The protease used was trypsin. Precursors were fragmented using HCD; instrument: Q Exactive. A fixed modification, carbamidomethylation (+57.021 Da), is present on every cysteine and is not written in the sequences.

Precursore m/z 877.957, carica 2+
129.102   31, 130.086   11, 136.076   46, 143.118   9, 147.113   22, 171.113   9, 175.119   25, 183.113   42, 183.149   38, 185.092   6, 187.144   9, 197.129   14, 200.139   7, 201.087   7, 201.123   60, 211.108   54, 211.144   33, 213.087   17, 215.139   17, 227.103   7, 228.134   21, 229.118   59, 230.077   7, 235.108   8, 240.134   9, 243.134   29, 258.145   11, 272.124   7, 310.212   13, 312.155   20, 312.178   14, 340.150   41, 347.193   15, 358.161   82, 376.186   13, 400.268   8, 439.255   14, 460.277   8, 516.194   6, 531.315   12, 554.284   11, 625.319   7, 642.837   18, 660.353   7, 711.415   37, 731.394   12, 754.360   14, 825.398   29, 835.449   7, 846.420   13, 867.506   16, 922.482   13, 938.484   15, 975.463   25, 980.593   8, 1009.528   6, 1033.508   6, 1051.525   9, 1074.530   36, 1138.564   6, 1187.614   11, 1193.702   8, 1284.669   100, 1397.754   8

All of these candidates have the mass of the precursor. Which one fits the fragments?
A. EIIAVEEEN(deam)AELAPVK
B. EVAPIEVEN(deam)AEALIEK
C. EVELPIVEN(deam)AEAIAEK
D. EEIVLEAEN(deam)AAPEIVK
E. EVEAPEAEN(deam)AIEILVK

C. Match counts for b and y ions: 2 for A, 2 for B, 15 for C, 3 for D and 4 for E.

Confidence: confident, 99%
Fragment matches:
  1284.67 y12
  358.16 b3
  201.12 a2
  229.12 b2
  211.11 b2-H2O
  340.15 b3-H2O
  183.15 internal LP-CO
  1074.53 y10
  211.14 internal LP
  129.10 y1-H2O
  243.13 internal EL
  975.46 y9
  147.11 y1
  642.84 y12^2
  215.14 internal EL-CO
  347.19 y3
  439.26 internal VELP
  310.21 internal PIV
  846.42 y8
  531.32 y5
  731.39 y7
  554.28 internal PIVEN(deam)
  130.09 y1-NH3
  258.15 y2-H2O
  1187.61 y11
  460.28 y4
  1397.75 y13
  201.09 internal AE
  272.12 internal AEA
  625.32 internal PIVEN(deam)A
  660.35 y6